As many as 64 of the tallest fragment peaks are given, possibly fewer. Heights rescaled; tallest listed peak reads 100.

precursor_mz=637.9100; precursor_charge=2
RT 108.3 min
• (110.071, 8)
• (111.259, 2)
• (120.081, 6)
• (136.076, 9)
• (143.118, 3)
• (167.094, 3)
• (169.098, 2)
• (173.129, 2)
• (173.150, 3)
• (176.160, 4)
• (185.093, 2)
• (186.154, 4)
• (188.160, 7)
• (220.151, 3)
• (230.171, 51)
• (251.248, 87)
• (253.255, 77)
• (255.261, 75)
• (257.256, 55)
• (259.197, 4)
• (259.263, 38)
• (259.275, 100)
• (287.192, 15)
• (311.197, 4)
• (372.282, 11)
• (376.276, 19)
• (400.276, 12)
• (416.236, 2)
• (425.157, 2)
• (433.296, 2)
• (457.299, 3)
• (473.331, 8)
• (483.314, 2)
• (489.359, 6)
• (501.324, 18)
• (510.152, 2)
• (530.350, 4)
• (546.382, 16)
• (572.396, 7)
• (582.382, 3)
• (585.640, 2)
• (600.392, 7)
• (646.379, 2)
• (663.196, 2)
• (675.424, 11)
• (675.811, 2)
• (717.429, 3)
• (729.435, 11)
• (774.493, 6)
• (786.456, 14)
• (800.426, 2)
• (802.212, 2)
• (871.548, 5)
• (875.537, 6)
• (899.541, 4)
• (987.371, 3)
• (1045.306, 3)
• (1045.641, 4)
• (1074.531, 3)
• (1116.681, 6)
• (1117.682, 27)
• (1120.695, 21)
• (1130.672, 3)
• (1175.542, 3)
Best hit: [+229.1629]-GLTVEGLK[+229.1629]
Probability: 99%
Modifications: a TMT 6/10/11-plex tag on the N-terminus and a TMT 6/10/11-plex tag on K8; Intensity explained: 28%
Fragment annotation:
- 230.171: cleaved tag
- 376.276: y1+
- 501.324: b3+
- 546.382: y3+
- 287.192: b1+
- 786.456: b6+
- 400.276: b2+
- 729.435: b5+
- 675.424: y4+
- 372.282: a2+
- 473.331: a3+
- 600.392: b4+
- 572.396: a4+
- 875.537: y6+
- 774.493: y5+
- 489.359: y2+
- 871.548: a7+
- 259.197: a1+
- 899.541: b7+
- 582.382: b4-H2O+
- 483.314: b3-H2O+

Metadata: The sample was prepared from Mytilus galloprovincialis. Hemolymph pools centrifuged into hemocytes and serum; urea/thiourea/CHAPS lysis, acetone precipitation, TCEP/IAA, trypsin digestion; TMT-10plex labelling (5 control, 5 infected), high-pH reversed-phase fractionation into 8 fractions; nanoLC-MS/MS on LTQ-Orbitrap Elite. Experimental condition: run type: fraction series; material: hemocytes; tmt mix: 5 control and 5 Vibrio splendidus infected pools; fraction: high pH fraction 6. The proteins underwent trypsin digestion. Which instrument? LTQ Orbitrap Elite.